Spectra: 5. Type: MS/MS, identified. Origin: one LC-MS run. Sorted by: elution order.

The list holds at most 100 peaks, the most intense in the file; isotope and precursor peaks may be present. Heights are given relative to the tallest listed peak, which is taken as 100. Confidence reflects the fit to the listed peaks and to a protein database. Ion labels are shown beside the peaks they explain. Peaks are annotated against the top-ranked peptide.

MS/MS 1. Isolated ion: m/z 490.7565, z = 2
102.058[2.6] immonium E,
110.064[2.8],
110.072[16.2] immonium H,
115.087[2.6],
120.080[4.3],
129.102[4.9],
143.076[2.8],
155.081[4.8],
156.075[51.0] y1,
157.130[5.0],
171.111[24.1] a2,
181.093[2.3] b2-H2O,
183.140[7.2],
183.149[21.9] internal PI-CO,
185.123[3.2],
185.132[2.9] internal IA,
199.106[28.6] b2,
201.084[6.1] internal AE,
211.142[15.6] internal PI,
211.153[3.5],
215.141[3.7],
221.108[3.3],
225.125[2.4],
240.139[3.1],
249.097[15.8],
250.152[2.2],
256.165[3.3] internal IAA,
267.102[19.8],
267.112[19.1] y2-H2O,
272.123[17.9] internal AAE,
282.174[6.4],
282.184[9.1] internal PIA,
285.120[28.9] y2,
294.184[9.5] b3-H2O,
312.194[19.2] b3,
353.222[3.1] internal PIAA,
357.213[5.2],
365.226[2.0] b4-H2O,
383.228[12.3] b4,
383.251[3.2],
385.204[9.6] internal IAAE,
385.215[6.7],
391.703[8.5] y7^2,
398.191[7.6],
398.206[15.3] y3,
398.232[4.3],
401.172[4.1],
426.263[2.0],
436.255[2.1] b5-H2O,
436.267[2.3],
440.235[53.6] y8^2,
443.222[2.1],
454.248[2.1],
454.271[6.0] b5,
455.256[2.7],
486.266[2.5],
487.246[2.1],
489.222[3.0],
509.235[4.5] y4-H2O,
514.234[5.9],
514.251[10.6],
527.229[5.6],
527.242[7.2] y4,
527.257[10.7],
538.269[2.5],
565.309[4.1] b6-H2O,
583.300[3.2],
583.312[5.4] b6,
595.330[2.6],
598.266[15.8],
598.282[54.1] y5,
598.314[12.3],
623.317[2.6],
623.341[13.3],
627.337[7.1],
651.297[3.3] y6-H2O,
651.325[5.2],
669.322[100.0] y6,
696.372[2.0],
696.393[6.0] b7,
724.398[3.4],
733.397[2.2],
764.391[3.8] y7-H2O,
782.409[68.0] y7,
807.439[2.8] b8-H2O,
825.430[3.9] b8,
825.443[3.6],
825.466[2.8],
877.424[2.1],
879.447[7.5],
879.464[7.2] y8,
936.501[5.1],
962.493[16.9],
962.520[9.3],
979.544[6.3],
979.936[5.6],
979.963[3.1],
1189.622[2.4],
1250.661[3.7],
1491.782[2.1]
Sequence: TPIAAEIEH [almost certain]
Share of listed intensity explained: 67%; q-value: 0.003

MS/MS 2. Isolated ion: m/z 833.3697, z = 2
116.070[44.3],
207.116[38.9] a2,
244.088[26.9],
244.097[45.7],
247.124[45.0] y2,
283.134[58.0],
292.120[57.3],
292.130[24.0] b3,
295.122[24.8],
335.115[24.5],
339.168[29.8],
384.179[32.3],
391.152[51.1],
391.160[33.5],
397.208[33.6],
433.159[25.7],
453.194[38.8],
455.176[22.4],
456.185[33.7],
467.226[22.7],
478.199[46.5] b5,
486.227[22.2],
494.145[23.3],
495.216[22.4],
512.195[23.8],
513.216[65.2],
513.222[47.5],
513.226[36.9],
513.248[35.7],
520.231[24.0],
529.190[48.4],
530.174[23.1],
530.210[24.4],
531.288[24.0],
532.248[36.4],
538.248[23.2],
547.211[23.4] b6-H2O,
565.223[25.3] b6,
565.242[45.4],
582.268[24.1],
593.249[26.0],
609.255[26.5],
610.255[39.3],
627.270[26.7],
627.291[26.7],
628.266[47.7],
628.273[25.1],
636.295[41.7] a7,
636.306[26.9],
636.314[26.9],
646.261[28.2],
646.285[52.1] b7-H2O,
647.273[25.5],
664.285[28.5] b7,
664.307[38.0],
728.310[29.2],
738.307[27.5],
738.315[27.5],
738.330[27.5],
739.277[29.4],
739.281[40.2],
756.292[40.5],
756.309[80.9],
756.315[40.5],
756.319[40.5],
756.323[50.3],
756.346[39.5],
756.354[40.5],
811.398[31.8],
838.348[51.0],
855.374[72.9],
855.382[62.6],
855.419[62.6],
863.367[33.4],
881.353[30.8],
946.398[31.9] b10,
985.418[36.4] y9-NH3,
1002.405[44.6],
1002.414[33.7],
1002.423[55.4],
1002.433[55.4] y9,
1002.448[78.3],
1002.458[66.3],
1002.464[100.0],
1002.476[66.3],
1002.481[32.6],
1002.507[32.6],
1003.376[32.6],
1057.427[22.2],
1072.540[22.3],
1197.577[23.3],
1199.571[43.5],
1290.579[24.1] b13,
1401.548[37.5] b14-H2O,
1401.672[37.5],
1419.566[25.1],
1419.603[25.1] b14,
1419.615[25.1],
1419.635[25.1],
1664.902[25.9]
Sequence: SFGADSVPANTENEVE [highly likely]
Share of listed intensity explained: 14%; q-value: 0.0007; Source protein: Amyloid-beta precursor protein (APP, P05067)

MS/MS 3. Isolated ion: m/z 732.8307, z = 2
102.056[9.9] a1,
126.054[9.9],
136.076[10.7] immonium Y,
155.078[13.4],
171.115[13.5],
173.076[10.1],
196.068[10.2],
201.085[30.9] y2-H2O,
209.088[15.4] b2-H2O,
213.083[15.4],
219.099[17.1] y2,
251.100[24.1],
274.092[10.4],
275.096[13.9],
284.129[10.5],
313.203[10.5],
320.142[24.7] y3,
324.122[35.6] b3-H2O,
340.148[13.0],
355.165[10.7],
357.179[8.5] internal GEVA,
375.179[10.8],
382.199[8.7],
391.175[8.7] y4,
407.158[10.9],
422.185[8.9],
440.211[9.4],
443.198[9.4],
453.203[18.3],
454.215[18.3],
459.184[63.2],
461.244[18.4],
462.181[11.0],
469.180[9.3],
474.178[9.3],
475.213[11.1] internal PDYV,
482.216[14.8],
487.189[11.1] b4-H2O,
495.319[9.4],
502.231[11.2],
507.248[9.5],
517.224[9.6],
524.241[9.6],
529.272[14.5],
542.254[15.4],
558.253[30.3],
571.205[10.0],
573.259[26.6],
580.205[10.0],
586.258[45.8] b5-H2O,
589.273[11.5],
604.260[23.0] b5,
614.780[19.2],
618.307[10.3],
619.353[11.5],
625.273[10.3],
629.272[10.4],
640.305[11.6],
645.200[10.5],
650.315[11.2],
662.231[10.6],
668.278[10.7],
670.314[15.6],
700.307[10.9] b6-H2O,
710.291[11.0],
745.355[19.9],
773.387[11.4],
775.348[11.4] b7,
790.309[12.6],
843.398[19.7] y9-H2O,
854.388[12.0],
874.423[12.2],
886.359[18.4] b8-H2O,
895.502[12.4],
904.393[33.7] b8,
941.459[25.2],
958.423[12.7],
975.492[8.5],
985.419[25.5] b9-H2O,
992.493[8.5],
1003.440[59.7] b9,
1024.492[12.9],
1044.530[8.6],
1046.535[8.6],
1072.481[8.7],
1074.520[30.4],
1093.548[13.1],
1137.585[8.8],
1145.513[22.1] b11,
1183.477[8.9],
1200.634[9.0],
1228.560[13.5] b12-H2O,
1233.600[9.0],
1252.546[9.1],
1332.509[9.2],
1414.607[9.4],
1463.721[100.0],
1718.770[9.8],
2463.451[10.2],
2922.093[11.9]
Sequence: EPDYVNGEVAATEA [almost certain]
Share of listed intensity explained: 30%; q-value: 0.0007; Source protein: Linker for activation of T-cells family member 2 (LAT2, Q9GZY6)

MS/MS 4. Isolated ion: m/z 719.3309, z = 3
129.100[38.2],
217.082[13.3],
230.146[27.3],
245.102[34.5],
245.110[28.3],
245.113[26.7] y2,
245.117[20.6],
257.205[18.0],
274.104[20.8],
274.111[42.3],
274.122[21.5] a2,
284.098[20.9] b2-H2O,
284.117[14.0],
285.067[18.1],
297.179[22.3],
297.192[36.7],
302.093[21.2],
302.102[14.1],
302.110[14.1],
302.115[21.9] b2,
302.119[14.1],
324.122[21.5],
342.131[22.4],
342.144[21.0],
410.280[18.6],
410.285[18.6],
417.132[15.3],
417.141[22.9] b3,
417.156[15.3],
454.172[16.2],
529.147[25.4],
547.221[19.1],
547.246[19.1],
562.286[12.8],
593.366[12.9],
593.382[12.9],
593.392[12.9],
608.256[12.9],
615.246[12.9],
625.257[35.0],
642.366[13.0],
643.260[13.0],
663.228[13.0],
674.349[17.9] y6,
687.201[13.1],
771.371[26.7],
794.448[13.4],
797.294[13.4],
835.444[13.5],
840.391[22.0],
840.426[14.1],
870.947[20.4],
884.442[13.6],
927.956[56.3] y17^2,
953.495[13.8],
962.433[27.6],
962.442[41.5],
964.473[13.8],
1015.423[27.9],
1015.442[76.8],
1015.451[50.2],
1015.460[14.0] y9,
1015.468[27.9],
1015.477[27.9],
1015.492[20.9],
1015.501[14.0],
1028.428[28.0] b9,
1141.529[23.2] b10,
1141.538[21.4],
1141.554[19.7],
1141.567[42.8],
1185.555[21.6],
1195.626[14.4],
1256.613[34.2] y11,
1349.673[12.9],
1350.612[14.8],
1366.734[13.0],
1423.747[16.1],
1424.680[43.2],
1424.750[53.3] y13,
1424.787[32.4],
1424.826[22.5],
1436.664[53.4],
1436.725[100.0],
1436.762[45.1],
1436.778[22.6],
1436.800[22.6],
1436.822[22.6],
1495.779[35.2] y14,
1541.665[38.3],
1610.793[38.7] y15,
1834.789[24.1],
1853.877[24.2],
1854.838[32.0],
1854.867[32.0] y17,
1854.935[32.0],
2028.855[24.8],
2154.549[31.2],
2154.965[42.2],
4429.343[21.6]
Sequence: DWDEDAPAKIPDEEATKPE [almost certain]
Share of listed intensity explained: 18%; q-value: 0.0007; Source protein: Calnexin (CANX, P27824)

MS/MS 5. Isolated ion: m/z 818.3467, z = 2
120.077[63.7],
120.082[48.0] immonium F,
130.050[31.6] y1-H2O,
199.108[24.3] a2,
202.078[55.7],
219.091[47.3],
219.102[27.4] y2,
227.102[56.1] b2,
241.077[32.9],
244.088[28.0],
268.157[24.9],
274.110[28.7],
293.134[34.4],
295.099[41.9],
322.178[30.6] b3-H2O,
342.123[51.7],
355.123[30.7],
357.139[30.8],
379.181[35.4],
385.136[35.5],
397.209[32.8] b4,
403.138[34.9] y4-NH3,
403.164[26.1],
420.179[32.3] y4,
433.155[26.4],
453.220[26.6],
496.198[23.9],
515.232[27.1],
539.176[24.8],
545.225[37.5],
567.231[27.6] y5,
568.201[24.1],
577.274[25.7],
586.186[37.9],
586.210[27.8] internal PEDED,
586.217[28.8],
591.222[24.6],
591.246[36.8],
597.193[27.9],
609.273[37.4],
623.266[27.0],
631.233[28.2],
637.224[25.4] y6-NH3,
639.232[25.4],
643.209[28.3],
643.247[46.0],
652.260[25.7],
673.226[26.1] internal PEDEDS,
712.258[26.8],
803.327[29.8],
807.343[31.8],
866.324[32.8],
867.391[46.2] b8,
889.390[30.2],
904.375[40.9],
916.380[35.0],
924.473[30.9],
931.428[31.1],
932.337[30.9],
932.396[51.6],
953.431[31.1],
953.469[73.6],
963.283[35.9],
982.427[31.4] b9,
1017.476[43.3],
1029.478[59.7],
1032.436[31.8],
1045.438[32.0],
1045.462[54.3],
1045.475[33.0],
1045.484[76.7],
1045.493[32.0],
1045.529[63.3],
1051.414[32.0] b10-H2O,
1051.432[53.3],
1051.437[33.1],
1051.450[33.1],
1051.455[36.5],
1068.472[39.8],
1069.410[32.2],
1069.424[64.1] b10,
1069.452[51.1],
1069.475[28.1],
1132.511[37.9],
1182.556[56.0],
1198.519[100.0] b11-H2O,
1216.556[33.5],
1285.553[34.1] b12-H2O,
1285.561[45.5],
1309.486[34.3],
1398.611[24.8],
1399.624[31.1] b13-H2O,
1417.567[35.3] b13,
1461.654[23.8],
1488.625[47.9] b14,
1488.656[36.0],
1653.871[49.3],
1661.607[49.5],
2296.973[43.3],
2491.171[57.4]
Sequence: EPLGPEDEDSFSNAE [highly likely]
Share of listed intensity explained: 23%; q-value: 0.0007; Source protein: B-lymphocyte antigen CD19 (CD19, P15391)

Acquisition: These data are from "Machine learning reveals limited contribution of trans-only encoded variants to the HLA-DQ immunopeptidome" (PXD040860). The sample was sourced from Homo sapiens. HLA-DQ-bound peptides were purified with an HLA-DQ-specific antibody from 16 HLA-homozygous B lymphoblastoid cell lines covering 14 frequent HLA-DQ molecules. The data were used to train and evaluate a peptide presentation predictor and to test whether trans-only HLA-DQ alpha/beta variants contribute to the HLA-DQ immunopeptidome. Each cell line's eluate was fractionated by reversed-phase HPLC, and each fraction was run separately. The analysis was done without digesting the sample with a protease. Acquired on TripleTOF 5600.